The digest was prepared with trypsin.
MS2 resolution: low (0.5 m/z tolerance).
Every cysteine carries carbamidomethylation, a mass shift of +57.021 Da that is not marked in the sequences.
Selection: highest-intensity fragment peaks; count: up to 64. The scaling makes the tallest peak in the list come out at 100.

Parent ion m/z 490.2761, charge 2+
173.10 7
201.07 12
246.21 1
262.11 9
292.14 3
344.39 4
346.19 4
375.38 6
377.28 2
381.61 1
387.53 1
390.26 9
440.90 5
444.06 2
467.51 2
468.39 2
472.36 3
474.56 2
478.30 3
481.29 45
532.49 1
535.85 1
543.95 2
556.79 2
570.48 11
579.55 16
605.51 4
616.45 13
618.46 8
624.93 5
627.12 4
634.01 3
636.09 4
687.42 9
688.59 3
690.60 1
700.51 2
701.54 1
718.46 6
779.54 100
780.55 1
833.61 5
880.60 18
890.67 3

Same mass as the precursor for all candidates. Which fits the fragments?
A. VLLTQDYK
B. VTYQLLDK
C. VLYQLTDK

B - VTYQLLDK. Matched fragment ions of the b and y series: 3 for A, 11 for B and 5 for C.

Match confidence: 0.99
Ions assigned:
262.11  y2
375.38  y3
616.45  y5
779.54  y6
390.26  y6++
880.60  y7
440.90  y7++
201.07  b2
605.51  b5
718.46  b6
833.61  b7
346.19  b3-H2O
173.10  a2
481.29  precursor-H2O++
780.55  y6 isotope